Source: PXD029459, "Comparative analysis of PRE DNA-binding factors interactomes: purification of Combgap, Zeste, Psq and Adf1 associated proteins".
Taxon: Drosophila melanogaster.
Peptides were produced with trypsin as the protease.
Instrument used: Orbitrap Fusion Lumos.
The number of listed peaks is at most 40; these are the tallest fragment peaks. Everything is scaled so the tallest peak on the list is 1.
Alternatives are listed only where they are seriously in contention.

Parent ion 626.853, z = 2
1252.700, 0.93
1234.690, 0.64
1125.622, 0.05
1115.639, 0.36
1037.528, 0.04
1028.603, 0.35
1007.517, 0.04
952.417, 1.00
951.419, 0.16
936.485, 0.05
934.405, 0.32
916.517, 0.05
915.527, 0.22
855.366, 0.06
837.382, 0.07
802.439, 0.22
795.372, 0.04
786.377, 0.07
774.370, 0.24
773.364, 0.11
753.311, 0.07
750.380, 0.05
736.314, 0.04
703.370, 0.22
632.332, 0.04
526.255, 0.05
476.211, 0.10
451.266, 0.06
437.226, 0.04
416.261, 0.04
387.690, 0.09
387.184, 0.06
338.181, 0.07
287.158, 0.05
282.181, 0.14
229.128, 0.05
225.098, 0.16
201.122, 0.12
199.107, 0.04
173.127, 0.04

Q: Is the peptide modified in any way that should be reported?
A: None.

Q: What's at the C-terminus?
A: That is arginine (R).

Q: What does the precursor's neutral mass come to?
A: Taking the proton mass 1.00728 off the m/z and then multiplying by 2 gives 1251.691 Da.

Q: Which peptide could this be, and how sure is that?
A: HSILVATDVAAR (0.99)

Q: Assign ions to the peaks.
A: 225.098 b2 | 229.128 y2-NH3 | 338.181 b3 | 387.184 internal VATD | 416.261 y4 | 451.266 b4 | 632.332 y6 | 703.370 y7 | 802.439 y8 | 915.527 y9 | 1028.603 y10 | 1115.639 y11 | 1252.700 precursor